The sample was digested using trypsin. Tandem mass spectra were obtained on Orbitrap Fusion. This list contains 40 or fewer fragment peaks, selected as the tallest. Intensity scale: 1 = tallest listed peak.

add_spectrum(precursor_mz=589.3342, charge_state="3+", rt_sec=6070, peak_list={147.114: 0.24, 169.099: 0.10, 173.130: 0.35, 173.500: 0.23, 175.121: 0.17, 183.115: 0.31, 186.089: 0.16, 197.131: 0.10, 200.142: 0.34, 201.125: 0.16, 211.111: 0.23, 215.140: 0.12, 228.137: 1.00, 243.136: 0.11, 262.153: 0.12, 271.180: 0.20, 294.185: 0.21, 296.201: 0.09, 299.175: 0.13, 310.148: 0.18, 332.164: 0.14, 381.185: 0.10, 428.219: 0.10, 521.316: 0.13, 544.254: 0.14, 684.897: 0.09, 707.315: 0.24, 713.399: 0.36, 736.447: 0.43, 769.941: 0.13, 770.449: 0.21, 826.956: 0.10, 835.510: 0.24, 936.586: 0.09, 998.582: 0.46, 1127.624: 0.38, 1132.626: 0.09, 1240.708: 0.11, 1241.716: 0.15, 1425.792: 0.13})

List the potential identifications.
INIGGALEYVSKNIFK
How sure: firm, 99%

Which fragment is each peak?
- y1+, 147.11
- int. GGA, 186.09
- a2+, 200.14
- b2-NH3+, 211.11
- int. LE-CO, 215.14
- b2+, 228.14
- int. LE, 243.14
- y2+, 294.19
- int. IGGA, 299.18
- y4+, 521.32
- y13++, 713.40
- y6+, 736.45
- y14++, 769.94
- y14++ isotope, 770.45
- y7+, 835.51
- y8+, 998.58
- y9+, 1127.62
- y10+, 1240.71
- y10+ isotope, 1241.72
- y13+, 1425.79

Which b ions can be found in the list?
b2.

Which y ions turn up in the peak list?
y1, y2, y4, y6, y7, y8, y9, y10, y13 and y14.

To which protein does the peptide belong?
Collagen alpha-3(VI) chain (COL6A3, A0A8D0XST9), residues 1309 to 1324; it is shared, with other genes numbering 97.

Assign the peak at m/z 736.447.
m/z 736.447 is due to y6+, that is, the last 6 residues (SKNIFK), charge 1+.